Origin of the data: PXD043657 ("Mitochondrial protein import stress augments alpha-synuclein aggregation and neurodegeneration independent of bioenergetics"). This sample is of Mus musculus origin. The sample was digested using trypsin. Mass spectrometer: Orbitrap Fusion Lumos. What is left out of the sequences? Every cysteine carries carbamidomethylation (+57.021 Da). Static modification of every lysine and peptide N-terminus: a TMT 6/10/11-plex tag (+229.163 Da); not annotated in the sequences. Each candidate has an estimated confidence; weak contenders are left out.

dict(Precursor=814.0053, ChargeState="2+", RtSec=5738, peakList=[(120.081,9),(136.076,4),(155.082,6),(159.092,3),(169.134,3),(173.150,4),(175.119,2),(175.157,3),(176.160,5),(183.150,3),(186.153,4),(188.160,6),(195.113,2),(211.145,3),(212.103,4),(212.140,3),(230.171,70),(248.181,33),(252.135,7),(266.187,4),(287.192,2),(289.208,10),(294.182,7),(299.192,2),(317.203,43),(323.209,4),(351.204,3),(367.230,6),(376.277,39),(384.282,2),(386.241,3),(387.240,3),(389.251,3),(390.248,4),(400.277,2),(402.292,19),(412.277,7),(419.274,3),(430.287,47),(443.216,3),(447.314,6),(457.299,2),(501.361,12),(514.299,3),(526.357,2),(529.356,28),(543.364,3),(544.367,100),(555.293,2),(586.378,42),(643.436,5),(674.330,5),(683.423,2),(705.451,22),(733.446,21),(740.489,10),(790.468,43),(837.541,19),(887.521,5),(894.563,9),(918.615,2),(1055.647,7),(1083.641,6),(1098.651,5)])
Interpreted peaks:
y1 +K: 376.277
y2 +A: 447.314
y3 +P: 544.367
y4 +V: 643.436
y5 +P: 740.489
y6 +P: 837.541
y6 2+: 419.274
y7 +G: 894.563
y9 +GF: 1098.651
b1 +S: 317.203
b2 +L: 430.287
b3 +V: 529.356
b4 +G: 586.378
b5 +F: 733.446
b6 +G: 790.468
b7 +P: 887.521
b9 +PV: 1083.641
y3-H2O: 526.357
b2-H2O: 412.277
a1: 289.208
a2: 402.292
a3: 501.361
a5: 705.451
a9: 1055.647
internal GP: 155.082
internal PP: 195.113
internal GPP: 252.135
internal PPV: 294.182
internal GPPV: 351.204
imm F: 120.081
intact tag: 230.171
Candidate: SLVGFGPPVPAK
Estimated probability: 99%
Other candidates: none in contention
Precursor error: +3.1 ppm; Intensity explained: 82%; Protein: SRC kinase signaling inhibitor 1 (Srcin1, Q9QWI6); Neutral mass: 1625.996 Da; Residues whose order the peaks leave open: none